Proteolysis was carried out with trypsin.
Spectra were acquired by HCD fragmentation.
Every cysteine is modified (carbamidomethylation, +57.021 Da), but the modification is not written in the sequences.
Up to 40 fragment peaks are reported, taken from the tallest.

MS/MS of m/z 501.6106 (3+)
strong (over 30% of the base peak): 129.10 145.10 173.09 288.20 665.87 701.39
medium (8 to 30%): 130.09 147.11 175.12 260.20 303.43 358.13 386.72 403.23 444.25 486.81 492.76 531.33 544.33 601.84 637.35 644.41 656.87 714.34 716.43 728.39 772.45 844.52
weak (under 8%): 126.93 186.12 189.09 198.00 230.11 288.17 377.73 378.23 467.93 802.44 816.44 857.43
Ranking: {"TAGADDKKLQNTLK": "99%"}
Mods: none
Calculated mass: 1501.8100 Da
Precursor mass error: -0.0 ppm
Bonds covered: 10 of 13
Peak annotations:
ion	m/z
y12^2+	665.87
a2	145.10
y1-H2O	129.10
b2	173.09
y13^2+	701.39
y12^3+	444.25
y1	147.11
y8^2+	486.81
y9^2+	544.33
y10^2+	601.84
y7	844.52
y6	716.43
y12-H2O^2+	656.87
y11^2+	637.35
y2	260.20
y1-NH3	130.09
y13^3+	467.93
b3	230.11